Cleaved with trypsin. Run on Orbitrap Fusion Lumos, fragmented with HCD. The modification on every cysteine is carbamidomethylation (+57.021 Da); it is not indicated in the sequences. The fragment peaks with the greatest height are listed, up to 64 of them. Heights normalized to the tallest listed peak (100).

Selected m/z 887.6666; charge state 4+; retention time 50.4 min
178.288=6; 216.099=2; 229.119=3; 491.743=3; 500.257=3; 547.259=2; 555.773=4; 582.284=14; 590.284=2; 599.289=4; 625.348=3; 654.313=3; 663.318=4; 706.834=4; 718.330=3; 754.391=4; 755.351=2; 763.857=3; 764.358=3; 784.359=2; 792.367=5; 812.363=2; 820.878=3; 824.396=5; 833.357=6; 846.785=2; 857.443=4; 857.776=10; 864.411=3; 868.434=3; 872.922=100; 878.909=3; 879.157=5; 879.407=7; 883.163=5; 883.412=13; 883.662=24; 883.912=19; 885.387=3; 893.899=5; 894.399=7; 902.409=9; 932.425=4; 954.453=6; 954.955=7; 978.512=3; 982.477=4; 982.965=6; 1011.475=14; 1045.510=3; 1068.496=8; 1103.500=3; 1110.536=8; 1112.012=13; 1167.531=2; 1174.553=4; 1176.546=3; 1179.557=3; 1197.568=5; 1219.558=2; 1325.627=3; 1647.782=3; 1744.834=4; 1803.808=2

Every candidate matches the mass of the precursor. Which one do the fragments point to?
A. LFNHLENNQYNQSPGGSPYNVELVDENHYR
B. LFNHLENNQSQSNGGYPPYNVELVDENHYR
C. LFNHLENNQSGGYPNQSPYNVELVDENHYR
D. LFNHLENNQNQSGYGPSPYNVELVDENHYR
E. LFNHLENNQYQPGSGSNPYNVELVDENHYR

Answer: B
For the b and y ions, the match counts are 16 for A, 34 for B, 18 for C, 15 for D and 16 for E.

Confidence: confident, 99%
Peak identities:
- int QS, 216.099
- int VE, 229.119
- b8++, 491.743
- b9-NH3++, 547.259
- b9++, 555.773
- y14+++, 582.284
- b10-H2O++, 590.284
- b10++, 599.289
- b5+, 625.348
- b11-H2O++, 654.313
- b11++, 663.318
- b12++, 706.834
- y5+, 718.330
- b6+, 754.391
- b13++, 763.857
- b13++ 13C, 764.358
- y20+++, 784.359
- b14++, 792.367
- b15-NH3++, 812.363
- b15++, 820.878
- y13++, 824.396
- y6+, 833.357
- y14-NH3++, 864.411
- b7+, 868.434
- y14++, 872.922
- prec-H2O++++, 883.163
- prec-NH3++++, 883.412
- prec-NH3++++ 13C, 883.662
- prec-NH3++++ 13C2, 883.912
- b16-NH3++, 893.899
- b16-NH3++ 13C, 894.399
- b16++, 902.409
- y7+, 932.425
- y15++, 954.453
- y15++ 13C, 954.955
- b8+, 982.477
- y16++, 982.965
- y17++, 1011.475
- y8+, 1045.510
- y18++, 1068.496
- y19-NH3++, 1103.500
- b9+, 1110.536
- y19++, 1112.012
- y20-NH3++, 1167.531
- y9+, 1174.553
- b10-H2O+, 1179.557
- b10+, 1197.568
- y21++, 1219.558
- b11+, 1325.627
- y13+, 1647.782
- y14+, 1744.834
- b16+, 1803.808